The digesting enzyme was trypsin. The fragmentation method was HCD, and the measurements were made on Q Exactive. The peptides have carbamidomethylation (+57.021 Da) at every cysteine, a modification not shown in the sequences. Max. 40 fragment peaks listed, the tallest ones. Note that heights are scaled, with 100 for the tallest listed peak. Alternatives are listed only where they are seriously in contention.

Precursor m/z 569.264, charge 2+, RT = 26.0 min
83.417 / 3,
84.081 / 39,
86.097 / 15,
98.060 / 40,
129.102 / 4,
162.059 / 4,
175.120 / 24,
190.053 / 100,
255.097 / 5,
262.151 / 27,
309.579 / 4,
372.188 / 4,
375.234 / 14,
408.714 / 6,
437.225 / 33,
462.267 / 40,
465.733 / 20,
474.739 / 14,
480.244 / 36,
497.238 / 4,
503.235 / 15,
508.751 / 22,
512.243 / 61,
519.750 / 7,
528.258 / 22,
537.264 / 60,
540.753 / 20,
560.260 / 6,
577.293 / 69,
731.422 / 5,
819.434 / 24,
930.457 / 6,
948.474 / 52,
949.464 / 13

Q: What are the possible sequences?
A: (ac)-M(ox)EK(gg)DSLSR
Assignment confidence: 0.99

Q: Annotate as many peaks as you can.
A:
L/I immonium	86.097
a1	162.059
y1	175.120
b1	190.053
b2-CH4SO	255.097
y2	262.151
EK(gg) internal	372.188
y3	375.234
y4	462.267
y7-H2O++	465.733
y7++	474.739
b3-CH4SO	497.238
precursor-CH4SO++	537.264
precursor-H2O++	560.260
y5	577.293
y6	819.434
y7-H2O	930.457
y7	948.474

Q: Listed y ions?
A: y1, y2, y3, y4, y5, y6 and y7.